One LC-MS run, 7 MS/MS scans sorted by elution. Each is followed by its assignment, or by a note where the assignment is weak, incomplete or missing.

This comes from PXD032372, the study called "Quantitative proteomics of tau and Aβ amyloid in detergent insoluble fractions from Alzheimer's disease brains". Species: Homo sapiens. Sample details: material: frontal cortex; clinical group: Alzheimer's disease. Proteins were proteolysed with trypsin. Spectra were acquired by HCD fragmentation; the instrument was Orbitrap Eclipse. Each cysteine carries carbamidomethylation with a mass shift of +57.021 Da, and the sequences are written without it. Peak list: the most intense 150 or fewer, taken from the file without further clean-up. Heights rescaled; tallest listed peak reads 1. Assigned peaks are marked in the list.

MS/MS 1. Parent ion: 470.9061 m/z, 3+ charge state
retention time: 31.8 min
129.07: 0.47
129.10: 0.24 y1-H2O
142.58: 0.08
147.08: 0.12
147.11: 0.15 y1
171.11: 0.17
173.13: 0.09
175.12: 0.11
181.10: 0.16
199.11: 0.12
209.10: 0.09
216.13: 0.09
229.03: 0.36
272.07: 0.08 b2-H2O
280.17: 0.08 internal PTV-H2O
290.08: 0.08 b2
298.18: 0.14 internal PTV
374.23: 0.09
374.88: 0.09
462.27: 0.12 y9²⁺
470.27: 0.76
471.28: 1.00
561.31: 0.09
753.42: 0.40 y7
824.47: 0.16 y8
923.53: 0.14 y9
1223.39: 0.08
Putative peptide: ECPTVAPAHSLTK
Assignment confidence: good, 90%

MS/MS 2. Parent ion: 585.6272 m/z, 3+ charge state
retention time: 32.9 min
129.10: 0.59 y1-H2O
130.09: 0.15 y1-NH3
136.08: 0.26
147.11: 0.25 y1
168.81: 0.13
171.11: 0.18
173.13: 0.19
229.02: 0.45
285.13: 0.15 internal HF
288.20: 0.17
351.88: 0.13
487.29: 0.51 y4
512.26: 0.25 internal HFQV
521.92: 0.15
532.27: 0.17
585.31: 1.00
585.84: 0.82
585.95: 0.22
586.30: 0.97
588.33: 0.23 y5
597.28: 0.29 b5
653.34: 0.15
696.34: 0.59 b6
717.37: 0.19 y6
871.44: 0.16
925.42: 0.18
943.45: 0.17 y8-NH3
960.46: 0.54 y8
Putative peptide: SPHFQVVNEETPKDK
Assignment confidence: firm, 99%

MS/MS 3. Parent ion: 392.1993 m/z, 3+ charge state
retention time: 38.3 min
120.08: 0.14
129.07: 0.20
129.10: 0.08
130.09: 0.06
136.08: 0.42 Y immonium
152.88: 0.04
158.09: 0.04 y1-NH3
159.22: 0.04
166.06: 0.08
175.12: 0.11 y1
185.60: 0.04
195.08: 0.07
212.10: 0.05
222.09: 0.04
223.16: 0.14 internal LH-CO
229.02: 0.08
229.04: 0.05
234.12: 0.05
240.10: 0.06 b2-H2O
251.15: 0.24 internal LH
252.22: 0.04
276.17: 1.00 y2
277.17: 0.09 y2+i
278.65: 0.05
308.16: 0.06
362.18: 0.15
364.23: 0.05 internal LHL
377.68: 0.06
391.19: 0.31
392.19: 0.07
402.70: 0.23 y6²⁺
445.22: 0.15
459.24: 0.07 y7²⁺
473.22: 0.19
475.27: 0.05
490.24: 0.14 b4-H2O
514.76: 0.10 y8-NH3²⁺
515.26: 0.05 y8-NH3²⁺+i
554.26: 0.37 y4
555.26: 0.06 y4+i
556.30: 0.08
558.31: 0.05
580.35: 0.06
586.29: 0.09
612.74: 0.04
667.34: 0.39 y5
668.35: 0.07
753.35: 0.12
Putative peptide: EQLHLYDTR
Assignment confidence: firm, 99%

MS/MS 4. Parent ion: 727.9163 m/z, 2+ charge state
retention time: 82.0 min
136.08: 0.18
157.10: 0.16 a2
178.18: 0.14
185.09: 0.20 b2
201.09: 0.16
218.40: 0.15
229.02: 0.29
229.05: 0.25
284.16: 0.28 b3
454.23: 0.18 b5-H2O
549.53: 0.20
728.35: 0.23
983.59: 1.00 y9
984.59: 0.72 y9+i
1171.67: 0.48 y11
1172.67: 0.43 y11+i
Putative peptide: SPVSTPSLPISLTR
Assignment confidence: tentative, 60%
Other candidates: another sequence or form (tentative, 40%)

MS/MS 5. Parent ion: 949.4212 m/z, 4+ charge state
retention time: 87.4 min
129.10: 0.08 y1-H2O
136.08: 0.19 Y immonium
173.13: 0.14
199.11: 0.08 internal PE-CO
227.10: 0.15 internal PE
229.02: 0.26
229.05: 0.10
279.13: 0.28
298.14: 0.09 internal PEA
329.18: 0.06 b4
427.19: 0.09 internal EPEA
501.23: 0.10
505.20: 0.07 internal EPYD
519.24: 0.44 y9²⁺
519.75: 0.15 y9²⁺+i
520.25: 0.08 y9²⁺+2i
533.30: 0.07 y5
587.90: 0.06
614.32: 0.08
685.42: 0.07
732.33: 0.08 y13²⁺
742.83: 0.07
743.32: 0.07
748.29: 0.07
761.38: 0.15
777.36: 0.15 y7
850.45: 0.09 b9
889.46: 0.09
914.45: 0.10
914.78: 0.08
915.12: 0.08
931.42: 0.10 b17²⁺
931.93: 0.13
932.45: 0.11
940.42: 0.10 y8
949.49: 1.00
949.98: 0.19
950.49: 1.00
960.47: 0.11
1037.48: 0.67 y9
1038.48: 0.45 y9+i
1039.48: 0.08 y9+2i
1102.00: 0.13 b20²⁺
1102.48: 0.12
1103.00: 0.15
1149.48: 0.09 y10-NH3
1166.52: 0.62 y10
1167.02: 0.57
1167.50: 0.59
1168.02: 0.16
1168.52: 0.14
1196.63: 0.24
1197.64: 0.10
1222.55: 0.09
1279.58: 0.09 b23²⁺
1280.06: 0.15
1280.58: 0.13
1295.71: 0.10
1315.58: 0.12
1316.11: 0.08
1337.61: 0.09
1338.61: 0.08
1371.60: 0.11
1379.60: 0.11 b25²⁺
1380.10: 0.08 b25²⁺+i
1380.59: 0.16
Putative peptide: VSAAEALAHAYFSQYHDPEDEPEAEPYDESVEAK
Assignment confidence: good, 90%

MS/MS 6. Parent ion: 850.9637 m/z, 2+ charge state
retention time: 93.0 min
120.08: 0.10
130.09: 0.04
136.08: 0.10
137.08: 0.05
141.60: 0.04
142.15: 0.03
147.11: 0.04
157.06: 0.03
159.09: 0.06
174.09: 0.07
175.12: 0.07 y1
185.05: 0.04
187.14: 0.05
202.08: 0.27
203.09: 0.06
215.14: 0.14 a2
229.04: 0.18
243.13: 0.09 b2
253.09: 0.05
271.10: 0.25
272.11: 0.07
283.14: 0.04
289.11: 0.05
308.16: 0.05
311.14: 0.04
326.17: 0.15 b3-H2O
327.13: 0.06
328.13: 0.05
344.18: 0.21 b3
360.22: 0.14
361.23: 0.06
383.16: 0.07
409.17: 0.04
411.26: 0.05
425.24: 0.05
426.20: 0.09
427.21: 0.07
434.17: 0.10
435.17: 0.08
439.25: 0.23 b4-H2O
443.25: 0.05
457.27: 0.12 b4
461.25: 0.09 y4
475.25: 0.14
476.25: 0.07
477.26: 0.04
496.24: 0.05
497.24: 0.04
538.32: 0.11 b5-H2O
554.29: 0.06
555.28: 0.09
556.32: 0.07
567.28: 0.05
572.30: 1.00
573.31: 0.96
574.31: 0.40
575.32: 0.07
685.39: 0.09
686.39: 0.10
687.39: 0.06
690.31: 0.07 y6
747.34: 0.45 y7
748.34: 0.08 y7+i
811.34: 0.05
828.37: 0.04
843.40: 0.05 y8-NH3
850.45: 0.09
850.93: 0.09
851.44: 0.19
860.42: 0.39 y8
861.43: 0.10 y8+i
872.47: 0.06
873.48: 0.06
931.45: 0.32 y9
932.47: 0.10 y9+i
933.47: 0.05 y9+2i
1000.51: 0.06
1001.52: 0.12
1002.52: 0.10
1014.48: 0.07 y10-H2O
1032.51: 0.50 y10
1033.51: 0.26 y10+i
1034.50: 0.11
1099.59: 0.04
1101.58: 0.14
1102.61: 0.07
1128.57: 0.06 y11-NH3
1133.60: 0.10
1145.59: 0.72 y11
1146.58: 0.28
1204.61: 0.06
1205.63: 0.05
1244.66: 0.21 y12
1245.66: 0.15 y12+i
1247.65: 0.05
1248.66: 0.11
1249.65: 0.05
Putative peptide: ELTLVLTAIGNDTANR
Assignment confidence: firm, 99%

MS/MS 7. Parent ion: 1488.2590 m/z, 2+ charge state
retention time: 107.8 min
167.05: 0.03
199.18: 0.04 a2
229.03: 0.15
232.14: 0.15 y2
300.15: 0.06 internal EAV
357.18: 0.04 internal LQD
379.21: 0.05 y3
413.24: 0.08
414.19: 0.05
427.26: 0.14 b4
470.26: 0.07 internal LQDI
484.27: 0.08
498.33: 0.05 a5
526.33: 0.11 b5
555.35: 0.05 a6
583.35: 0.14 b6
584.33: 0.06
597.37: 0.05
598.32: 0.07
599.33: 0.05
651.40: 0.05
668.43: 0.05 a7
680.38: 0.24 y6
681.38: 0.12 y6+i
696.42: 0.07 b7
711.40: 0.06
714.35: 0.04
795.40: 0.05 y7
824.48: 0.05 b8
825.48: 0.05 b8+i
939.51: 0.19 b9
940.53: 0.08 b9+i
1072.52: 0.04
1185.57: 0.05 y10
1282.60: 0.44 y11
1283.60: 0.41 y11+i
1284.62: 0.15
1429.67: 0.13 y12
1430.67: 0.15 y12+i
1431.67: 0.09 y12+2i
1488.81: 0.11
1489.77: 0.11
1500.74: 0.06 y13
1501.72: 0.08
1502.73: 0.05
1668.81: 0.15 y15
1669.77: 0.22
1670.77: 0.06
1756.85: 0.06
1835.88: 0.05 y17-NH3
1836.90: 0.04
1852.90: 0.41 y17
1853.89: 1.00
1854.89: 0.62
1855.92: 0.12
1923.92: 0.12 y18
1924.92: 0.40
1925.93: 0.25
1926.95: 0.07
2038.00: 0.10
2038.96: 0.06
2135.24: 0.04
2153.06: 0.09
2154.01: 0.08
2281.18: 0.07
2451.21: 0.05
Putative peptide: ILEAVGLQDIAPSPAAFPNFEDSTLFGR
Assignment confidence: firm, 99%